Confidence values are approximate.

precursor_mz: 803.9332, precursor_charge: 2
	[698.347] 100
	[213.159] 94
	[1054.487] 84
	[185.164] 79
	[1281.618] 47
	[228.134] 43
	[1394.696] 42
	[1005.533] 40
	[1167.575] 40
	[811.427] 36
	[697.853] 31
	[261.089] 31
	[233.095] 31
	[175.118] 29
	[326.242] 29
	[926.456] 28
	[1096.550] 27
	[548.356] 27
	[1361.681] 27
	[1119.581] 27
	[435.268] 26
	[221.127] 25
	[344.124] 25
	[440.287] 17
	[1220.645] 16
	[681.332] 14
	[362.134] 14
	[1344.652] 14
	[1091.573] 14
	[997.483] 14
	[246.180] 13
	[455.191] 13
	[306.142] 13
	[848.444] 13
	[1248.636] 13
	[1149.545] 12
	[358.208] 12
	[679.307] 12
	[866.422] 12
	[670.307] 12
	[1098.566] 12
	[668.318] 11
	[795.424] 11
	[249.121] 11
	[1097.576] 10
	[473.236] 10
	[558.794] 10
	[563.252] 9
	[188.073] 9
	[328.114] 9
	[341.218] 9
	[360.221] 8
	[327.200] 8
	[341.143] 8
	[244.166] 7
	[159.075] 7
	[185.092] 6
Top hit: IVLNVGMGEAIQNVK + a sodium ion in place of a proton (+21.982 Da) (site open)
Confidence in the match: 40%
Alternative assignments: none
Neutral mass: 1605.852 Da
Interpreted peaks: 246.180 is y2 | 360.221 is y3 | 1167.575 is y11 | 1281.618 is y12 | 1394.696 is y13 | 697.853 is y13(2+) | 213.159 is b2 | 326.242 is b3 | 440.287 is b4 | 1119.581 is b11 | 1361.681 is b13 | 1344.652 is b13-NH3 | 185.164 is a2 | 795.424 is p-NH3(2+) | 327.200 is VLN internal

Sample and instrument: The sample comes from Nitrospira marina Nb-295. Sample conditions: strain: Nb-295; material: cells. Proteins were subjected to digestion with trypsin. MS instrument: Q Exactive.